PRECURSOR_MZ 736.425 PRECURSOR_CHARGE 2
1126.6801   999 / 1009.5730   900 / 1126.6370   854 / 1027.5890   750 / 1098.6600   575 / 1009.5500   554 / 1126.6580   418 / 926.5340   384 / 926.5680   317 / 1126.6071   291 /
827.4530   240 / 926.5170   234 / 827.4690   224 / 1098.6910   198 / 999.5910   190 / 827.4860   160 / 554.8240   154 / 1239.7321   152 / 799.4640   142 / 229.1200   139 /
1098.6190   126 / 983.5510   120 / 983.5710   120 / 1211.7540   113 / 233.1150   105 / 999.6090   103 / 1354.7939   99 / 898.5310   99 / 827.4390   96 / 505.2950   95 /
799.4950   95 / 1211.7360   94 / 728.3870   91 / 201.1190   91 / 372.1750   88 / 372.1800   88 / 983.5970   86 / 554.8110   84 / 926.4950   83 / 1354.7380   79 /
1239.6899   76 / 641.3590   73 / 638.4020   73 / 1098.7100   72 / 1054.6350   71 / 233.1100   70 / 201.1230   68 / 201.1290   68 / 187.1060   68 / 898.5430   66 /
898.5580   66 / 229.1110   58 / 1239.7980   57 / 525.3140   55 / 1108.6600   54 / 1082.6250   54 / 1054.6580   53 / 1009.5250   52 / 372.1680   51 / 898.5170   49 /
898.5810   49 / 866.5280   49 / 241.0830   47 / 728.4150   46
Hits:
* [+42.0106]-TDLLRSVVTVIDV: 99%
Mods: acetylation on the N-terminus
Calculated mass: 1470.8294 Da
Share of listed intensity explained: 46%
Cleavages seen: 9 of 12
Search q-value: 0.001
From protein: Filaggrin-2 (FLG2, Q5D862)
Order not fixed by the main ion series: T1-L3, L4-R5
Peak assignments:
1126.6801   999 unassigned / 1009.5730   900 b9-H2O / 1126.6370   854 b10 / 1027.5890   750 b9 / 1098.6600   575 a10 / 1009.5500   554 unassigned / 1126.6580   418 unassigned / 926.5340   384 b8 / 926.5680   317 unassigned / 1126.6071   291 unassigned /
827.4530   240 unassigned / 926.5170   234 unassigned / 827.4690   224 b7 / 1098.6910   198 unassigned / 999.5910   190 a9 / 827.4860   160 unassigned / 554.8240   154 b10-H2O^2 / 1239.7321   152 b11 / 799.4640   142 a7 / 229.1200   139 unassigned /
1098.6190   126 unassigned / 983.5510   120 unassigned / 983.5710   120 unassigned / 1211.7540   113 unassigned / 233.1150   105 y2 / 999.6090   103 unassigned / 1354.7939   99 unassigned / 898.5310   99 a8 / 827.4390   96 unassigned / 505.2950   95 b9-H2O^2 /
799.4950   95 unassigned / 1211.7360   94 a11 / 728.3870   91 b6 / 201.1190   91 unassigned / 372.1750   88 b3 / 372.1800   88 unassigned / 983.5970   86 unassigned / 554.8110   84 unassigned / 926.4950   83 unassigned / 1354.7380   79 b12 /
1239.6899   76 unassigned / 641.3590   73 b5 / 638.4020   73 unassigned / 1098.7100   72 unassigned / 1054.6350   71 unassigned / 233.1100   70 unassigned / 201.1230   68 unassigned / 201.1290   68 unassigned / 187.1060   68 unassigned / 898.5430   66 unassigned /
898.5580   66 unassigned / 229.1110   58 unassigned / 1239.7980   57 unassigned / 525.3140   55 unassigned / 1108.6600   54 b10-H2O / 1082.6250   54 y10-H2O / 1054.6580   53 unassigned / 1009.5250   52 unassigned / 372.1680   51 unassigned / 898.5170   49 unassigned /
898.5810   49 unassigned / 866.5280   49 unassigned / 241.0830   47 b2-H2O / 728.4150   46 unassigned

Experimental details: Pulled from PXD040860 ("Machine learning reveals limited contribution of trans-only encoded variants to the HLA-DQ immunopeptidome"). Sample organism: Homo sapiens. Conditions of this sample: run type: fraction series; strain: IHW09043; material: HLA-homozygous B lymphoblastoid cells; medium: RPMI with 15% fetal bovine serum and sodium pyruvate; extract: HLA-DQ-bound peptides (SPVL3 antibody affinity eluate); fraction: RP-HPLC fraction 24. No protease was added before measurement. Measurements were performed with TripleTOF 5600 as the instrument.